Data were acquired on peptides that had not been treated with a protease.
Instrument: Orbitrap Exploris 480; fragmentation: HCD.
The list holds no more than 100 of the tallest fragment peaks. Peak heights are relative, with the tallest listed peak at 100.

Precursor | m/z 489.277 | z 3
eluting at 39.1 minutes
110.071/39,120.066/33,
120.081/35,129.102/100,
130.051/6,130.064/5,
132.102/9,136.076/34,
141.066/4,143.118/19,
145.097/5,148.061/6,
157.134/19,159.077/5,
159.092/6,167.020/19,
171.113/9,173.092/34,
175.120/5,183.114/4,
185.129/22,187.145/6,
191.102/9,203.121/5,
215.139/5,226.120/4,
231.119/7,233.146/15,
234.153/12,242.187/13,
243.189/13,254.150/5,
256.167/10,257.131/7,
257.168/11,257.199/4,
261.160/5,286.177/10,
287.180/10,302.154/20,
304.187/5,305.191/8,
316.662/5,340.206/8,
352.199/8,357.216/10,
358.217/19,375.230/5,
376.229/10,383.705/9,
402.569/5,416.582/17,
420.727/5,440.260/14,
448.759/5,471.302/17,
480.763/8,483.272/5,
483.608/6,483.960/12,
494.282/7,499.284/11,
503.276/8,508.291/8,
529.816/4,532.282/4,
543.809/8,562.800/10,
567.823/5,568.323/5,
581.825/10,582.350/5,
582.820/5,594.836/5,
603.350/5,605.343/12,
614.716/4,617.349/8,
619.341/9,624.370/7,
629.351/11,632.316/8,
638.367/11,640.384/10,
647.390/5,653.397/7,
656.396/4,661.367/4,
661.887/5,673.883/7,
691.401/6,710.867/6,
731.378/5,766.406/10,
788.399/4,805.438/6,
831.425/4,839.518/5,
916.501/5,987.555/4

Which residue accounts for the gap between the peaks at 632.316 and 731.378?
The gap comes to 99.062. The residue that fits is valine (V), residue mass 99.068.

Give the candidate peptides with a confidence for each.
SRMKEVGKVFLAT (confident)

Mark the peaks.
y_1 at 120.066; immonium F at 120.081; y_2-18 at 173.092; y_2 at 191.102; y_3-18 at 286.177; y_3 at 304.187; b_5(2+) at 316.662; internal-KEV at 357.216; prec-18(3+) at 483.272; prec-17(3+) at 483.608; b_9-18(2+) at 499.284; b_4 at 503.276; b_9(2+) at 508.291; b_10(2+) at 581.825; b_11-18(2+) at 629.351; b_5 at 632.316; b_11(2+) at 638.367; b_12(2+) at 673.883; b_6 at 731.378; b_7 at 788.399; b_8 at 916.501

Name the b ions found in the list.
b4, b5, b6, b7, b8, b9, b10, b11 and b12.

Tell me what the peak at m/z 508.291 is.
The peak at m/z 508.291 comes from b_9(2+), that is, the first 9 residues (SRMKEVGKV), charge 2+.

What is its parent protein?
Cytosolic purine 5'-nucleotidase (NT5C2, P49902, Homo sapiens), residues 237 to 249.

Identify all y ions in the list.
y1, y2 and y3.